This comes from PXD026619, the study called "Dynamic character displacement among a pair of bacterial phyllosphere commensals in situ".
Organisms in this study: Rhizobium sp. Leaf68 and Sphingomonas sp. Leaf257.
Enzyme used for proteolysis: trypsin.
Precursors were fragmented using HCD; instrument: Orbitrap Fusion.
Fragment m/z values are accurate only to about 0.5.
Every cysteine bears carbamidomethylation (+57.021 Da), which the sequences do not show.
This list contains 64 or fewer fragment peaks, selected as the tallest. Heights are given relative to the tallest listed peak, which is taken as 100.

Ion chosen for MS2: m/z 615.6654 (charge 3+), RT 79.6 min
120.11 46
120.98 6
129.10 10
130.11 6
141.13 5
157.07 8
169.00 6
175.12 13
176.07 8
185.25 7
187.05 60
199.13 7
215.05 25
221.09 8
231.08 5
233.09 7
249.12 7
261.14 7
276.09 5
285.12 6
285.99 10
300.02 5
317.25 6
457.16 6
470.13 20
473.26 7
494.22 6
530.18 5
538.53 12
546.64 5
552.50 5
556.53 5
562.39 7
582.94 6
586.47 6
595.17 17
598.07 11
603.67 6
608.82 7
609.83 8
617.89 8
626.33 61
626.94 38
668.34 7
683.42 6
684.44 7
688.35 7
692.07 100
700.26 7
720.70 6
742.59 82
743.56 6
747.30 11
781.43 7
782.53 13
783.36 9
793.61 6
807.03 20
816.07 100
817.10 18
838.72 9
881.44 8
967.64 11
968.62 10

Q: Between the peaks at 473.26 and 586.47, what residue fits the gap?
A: The spacing of 113.21 matches leucine or isoleucine (L/I), whose residue mass is 113.08.

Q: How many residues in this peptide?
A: Peptide length = 17 residues.

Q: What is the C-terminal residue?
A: Arginine (R)

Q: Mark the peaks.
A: y1 +R 175.12, y4 +NAL 473.26, y5 +L 586.47, y6 +N 700.26, y9 +PVA 967.64, y10++ +R 562.39, y11++ +A 598.07, y12++ +G 626.33, y13++ +M 692.07, y14++ +T 742.59, y15++ +F 816.07, b2 +DV 215.05, y1-H2O 157.07, y15-H2O++ 807.03, a2 187.05, imm. F 120.11

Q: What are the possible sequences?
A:
1) DVFTMGARPVANLNALR | 99%

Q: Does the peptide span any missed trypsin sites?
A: Count: 0.